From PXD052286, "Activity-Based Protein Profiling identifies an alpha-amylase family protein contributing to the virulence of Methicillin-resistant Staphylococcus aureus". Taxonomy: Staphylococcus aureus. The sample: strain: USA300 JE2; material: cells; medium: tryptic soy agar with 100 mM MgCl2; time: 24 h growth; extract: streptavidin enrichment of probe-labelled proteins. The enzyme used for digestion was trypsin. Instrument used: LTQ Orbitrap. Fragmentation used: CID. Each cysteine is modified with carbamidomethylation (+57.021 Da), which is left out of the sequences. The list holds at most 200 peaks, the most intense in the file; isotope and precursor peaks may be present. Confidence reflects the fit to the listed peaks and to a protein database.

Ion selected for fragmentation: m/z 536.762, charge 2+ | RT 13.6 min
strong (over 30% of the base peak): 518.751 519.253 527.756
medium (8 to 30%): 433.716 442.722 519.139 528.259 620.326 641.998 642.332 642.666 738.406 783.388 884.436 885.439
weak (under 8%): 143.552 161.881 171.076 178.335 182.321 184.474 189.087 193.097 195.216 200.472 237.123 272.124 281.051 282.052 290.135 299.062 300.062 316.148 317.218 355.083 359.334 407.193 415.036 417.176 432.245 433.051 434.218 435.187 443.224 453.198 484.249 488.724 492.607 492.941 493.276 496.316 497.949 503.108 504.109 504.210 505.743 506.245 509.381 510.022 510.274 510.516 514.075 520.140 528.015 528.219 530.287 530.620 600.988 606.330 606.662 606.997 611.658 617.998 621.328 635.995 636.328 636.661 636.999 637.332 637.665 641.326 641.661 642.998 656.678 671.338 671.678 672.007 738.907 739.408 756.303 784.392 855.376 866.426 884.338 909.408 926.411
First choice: STTYSTDVAK - 0.99
Monoisotopic mass: 1071.5084 Da; Share of listed intensity explained: 35%; Neutral mass: 1071.509 Da; Order taken from the database: S1-T2, S5-T6
Peak annotations: 527.76 parent-18(2+), 884.44 y8, 528.26 parent-18(2+) M+1, 433.72 y8-18(2+), 620.33 y6, 885.44 y8 M+1, 783.39 y7, 442.72 y8(2+), 434.22 y8-18(2+) M+1, 435.19 b4-18, 784.39 y7 M+1, 272.12 b3-18, 443.22 y8(2+) M+1, 621.33 y6 M+1, 189.09 b2, 432.25 y4, 453.20 b4, 317.22 y3, 855.38 b8, 926.41 b9, 756.30 b7, 866.43 y8-18, 316.15 internal TDV, 290.14 b3, 171.08 b2-18